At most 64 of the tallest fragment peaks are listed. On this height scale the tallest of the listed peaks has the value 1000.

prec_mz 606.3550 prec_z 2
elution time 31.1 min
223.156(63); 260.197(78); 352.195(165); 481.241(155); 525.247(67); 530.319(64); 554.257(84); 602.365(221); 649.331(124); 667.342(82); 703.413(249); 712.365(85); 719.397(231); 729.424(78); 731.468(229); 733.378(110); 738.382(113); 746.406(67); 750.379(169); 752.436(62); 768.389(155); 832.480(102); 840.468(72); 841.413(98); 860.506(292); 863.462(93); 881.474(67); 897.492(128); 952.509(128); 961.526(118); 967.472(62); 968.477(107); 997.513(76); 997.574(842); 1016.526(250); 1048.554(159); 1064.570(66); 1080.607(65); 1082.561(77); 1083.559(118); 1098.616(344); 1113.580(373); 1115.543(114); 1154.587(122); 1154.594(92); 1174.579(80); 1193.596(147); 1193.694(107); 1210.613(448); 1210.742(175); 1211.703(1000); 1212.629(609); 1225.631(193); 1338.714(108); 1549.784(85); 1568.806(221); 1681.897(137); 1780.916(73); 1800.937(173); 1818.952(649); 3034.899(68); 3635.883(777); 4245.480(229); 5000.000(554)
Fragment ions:
260.197 → y2
731.468 → y7
860.506 → y8
997.574 → y9
1098.616 → y10
352.195 → b3
481.241 → b4
667.342 → b6
768.389 → b7
881.474 → b8
952.509 → b9
1080.607 → y10-H2O
649.331 → b6-H2O
750.379 → b7-H2O
863.462 → b8-H2O
1211.703 → prec
Likeliest peptide: LTHESVTIALK (firm, 99%)
PTMs: none
Share of listed intensity explained: 32%
Backbone bonds with an ion: 8 of 10
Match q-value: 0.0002
Observed mass: 1210.695 Da
Order not fixed by the main ion series: S5-V6, L10-K11

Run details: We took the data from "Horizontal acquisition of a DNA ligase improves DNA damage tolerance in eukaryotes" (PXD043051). The sample originates from Adineta vaga. Experimental condition: material: whole animal soluble protein extract. Proteins were cut into peptides with trypsin. The instrument in this experiment was timsTOF Pro.